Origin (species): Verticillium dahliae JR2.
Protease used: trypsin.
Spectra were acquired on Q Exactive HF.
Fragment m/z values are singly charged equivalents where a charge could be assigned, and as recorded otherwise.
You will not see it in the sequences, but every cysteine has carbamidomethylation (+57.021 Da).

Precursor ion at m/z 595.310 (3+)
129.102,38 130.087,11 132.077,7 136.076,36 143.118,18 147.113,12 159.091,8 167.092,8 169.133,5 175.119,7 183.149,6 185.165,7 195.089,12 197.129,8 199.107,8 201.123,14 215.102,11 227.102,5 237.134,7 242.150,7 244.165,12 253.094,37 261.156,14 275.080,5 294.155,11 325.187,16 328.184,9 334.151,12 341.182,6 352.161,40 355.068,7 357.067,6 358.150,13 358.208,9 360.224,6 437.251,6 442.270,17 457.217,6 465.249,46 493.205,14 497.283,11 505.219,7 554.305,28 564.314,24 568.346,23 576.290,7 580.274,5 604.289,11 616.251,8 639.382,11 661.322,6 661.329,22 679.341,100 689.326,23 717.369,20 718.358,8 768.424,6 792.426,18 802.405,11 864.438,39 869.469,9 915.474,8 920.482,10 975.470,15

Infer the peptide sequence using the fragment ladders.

The precursor ion at m/z 595.310 carries charge 3+, so its neutral mass is 1782.908 Da.

Reading the y ions from the C-terminus, with water plus a proton (19.018) as the start:
y1 147.113: +128.095 = K
y2 261.156: +114.043 = N
y3 360.224: +99.068 = V
y4 497.283: +137.059 = H
y5 554.305: +57.022 = G
y6 717.369: +163.064 = Y
y7 864.438: +147.069 = F
From: last y ion; to: whole peptide (MH+); difference: 919.48 = an unread stretch

Stepping through the b ions from the N-terminus, beginning from a proton (1.007):
b2 253.094: +252.087 = a gap, perhaps D + H
b3 352.161: +99.067 = V
b4 465.249: +113.088 = L/I
b5 564.314: +99.065 = V
b6 679.341: +115.027 = D
b7 792.426: +113.085 = L/I
b8 920.482: +128.056 = Q

Sequence with mass gaps: {252.087}VLVDLQFYGHVNK. Each L may be isoleucine.

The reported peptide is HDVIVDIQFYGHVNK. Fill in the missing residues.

HD accounts for the 252.087 gap (calc. 252.086).
Its calculated mass is 1782.905 Da, and the precursor gives 1782.908.

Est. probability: 99%
Fragment ions:
- 679.341: b6
- 465.249: b4
- 352.161: b3
- 864.438: y7
- 129.102: y1-H2O
- 253.094: b2
- 136.076: imm. Y
- 554.305: y5
- 564.314: b5
- 661.329: b6-H2O
- 717.369: y6
- 792.426: b7
- 975.470: y8-NH3
- 261.156: y2
- 358.150: internal YGH
- 334.151: b3-H2O
- 147.113: y1
- 195.089: internal GH
- 497.283: y4
- 294.155: internal GHV
- 130.087: y1-NH3
- 215.102: internal DV
- 920.482: b8
- 328.184: internal DVI
- 167.092: internal GH-CO
- 242.150: internal IQ
- 505.219: internal FYGH
- 237.134: internal HV
- 437.251: a4
- 457.217: internal YGHV
- 360.224: y3